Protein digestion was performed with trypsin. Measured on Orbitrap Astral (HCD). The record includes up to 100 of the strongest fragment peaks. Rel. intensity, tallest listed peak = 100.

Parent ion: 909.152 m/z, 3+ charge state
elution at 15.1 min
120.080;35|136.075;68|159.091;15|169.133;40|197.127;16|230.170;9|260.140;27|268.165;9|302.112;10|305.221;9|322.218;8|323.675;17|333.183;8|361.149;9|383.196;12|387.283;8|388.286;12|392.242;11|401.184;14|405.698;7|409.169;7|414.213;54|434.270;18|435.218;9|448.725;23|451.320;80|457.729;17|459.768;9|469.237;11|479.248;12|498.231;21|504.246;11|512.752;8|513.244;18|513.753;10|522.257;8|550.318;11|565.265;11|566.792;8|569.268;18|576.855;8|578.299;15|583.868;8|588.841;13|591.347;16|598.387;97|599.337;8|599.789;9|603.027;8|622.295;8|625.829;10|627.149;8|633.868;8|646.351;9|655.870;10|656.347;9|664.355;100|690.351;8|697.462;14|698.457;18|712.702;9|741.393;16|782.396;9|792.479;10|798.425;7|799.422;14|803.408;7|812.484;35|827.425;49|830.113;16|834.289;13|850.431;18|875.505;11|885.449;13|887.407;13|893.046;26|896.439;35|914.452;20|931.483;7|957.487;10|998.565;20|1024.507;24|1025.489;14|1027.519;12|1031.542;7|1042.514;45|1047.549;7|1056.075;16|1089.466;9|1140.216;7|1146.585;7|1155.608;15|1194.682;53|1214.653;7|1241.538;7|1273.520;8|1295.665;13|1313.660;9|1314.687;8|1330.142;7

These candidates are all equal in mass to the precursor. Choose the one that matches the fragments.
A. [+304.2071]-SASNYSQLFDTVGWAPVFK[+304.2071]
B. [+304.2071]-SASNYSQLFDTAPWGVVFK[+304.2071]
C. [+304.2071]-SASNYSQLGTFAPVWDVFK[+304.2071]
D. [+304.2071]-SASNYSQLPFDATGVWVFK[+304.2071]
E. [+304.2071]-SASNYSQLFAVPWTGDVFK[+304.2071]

The answer is [+304.2071]-SASNYSQLGTFAPVWDVFK[+304.2071], option C.

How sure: 99%
Assigned peaks: {"Imm-F": 120.080, "Imm-Y": 136.075, "Imm-W": 159.091, "PV-CO internal": 169.133, "PV internal": 197.127, "APV internal": 268.165, "WD internal": 302.112, "b1": 392.242, "VWD internal": 401.184, "y1": 451.320, "PVWD internal": 498.231, "b3": 550.318, "y7-H2O++": 588.841, "y2": 598.387, "b4-H2O": 646.351, "b4": 664.355, "y3": 697.462, "a5": 799.422, "y4": 812.484, "b5": 827.425, "b6-H2O": 896.439, "b6": 914.452, "y5": 998.565, "b7-H2O": 1024.507, "b7-NH3": 1025.489, "y15++": 1031.542, "b7": 1042.514, "b8": 1155.608, "y7": 1194.682, "b10-H2O": 1295.665, "b10": 1313.660}